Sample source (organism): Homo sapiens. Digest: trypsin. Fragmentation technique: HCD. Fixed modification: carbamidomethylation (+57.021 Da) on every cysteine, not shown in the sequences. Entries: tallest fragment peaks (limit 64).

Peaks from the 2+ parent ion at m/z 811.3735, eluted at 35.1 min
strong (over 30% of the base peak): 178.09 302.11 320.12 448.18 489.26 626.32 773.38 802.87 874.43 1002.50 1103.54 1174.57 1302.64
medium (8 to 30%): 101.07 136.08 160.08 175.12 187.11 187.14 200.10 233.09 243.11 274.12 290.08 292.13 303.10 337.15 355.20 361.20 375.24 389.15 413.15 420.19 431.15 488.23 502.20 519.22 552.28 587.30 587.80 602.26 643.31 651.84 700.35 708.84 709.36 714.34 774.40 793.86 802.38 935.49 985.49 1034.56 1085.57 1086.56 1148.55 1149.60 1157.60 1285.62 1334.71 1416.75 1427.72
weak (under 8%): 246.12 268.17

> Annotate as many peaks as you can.
175.12 -> y1 +R; 361.20 -> y2 +W; 489.26 -> y3 +Q; 626.32 -> y4 +H; 773.38 -> y5 +F; 874.43 -> y6 +T; 1002.50 -> y7 +Q; 1103.54 -> y8 +T; 552.28 -> y8 2+; 1174.57 -> y9 +A; 587.80 -> y9 2+; 1302.64 -> y10 +Q; 708.84 -> y11 2+ +N; 320.12 -> b2 +[Acetyl]-YN; 448.18 -> b3 +Q; 519.22 -> b4 +A; 1285.62 -> y10-NH3; 643.31 -> y10-NH3 2+; 302.11 -> b2-H2O; 303.10 -> b2-NH3; 431.15 -> b3-NH3; 502.20 -> b4-NH3; 602.26 -> b5-H2O; 178.09 -> a1; 292.13 -> a2; 420.19 -> a3; 802.38 -> parent-H2O 2+; 802.87 -> parent-NH3 2+; 200.10 -> internal-QA; 243.11 -> internal-NQ; 101.07 -> imm Q; 136.08 -> imm Y

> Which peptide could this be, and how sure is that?
1. [Acetyl]-YNQATQTFHQWR (prob. 99%)

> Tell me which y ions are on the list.
y1, y2, y3, y4, y5, y6, y7, y8, y9, y10 and y11.

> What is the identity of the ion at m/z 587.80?
m/z 587.80 is identified as y9 2+, representing the last 9 residues (ATQTFHQWR), charge 2+.

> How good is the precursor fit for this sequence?
Referenced to the computed m/z of 811.3789, the error is -6.7 ppm.